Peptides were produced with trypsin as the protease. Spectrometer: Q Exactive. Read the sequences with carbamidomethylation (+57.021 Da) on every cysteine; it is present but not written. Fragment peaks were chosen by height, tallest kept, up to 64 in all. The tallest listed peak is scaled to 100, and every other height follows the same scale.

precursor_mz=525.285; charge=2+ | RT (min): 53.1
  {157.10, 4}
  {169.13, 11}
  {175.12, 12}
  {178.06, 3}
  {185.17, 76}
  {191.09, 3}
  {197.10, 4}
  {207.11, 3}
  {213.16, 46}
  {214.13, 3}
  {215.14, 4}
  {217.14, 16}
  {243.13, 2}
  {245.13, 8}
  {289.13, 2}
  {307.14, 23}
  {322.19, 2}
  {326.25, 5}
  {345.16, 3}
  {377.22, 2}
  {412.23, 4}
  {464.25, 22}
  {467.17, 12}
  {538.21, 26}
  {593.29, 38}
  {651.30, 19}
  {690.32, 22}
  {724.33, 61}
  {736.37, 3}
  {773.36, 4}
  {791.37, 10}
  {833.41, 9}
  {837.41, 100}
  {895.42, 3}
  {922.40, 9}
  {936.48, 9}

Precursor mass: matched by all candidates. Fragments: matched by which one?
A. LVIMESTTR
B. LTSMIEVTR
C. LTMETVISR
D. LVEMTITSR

A - LVIMESTTR. Matched fragment ions of the b and y series: 9 for A, 3 for B, 3 for C and 4 for D.

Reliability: confident
Peaks accounted for: {"837.41": "y(7)", "185.17": "a(2)", "724.33": "y(6)", "213.16": "b(2)", "593.29": "y(5)", "464.25": "y(4)", "217.14": "int(IM-CO)", "175.12": "y(1)", "936.48": "y(8)", "245.13": "int(IM)", "326.25": "b(3)", "377.22": "y(3)"}